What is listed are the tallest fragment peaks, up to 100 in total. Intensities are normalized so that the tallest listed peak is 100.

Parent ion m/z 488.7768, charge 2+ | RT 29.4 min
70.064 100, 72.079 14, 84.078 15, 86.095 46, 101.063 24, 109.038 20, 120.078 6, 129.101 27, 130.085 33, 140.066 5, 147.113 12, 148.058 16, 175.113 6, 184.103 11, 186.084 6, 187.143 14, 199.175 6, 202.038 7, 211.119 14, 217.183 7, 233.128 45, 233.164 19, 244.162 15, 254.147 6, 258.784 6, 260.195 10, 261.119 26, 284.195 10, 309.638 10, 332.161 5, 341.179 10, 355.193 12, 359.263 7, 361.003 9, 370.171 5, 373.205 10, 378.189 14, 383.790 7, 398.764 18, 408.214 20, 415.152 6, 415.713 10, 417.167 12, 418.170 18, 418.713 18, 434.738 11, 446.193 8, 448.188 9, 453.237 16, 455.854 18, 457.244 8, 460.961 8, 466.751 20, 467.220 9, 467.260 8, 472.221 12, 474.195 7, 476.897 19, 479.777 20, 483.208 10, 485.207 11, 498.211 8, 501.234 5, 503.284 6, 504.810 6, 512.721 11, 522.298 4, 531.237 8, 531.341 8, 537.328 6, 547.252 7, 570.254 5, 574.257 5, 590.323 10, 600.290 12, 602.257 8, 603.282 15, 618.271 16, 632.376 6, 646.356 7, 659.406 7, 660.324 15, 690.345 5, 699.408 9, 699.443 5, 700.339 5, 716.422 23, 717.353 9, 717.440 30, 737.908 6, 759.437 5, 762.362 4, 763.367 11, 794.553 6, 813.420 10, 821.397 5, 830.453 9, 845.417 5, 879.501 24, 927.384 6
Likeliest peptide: PYGQTAVLK
Match probability: 99%
PTMs: none
Theoretical neutral mass: 975.5389 Da
Precursor error: +0.1 ppm
Explained intensity: 36%
Backbone bonds with an ion: 8 of 8
Protein match: Small ribosomal subunit protein uS2 (L484_020343, W9RN56)
Residues: 79-87
Order not fixed by the main ion series: none
Interpreted peaks: 70.064 -> P immonium, 72.079 -> V immonium, 86.095 -> L/I immonium, 129.101 -> y1-H2O, 130.085 -> y1-NH3, 147.113 -> y1, 233.128 -> a2, 260.195 -> y2, 261.119 -> b2, 284.195 -> int(AVL), 359.263 -> y3, 479.777 -> precursor-H2O²⁺, 531.341 -> y5, 547.252 -> b5, 659.406 -> y6, 699.408 -> y7-NH3, 700.339 -> b7-NH3, 716.422 -> y7, 717.353 -> b7, 813.420 -> b8-NH3, 830.453 -> b8, 879.501 -> y8

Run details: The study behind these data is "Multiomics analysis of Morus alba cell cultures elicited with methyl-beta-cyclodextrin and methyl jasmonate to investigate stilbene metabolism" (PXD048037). The sample was sourced from Morus alba. Recorded for this sample: material: suspension culture cells; extract: total protein, phenol extraction, tryptic digest. The proteins had been digested by trypsin. The instrument in this experiment was 6550 iFunnel Q-TOF LC/MS; ions were fragmented by CID.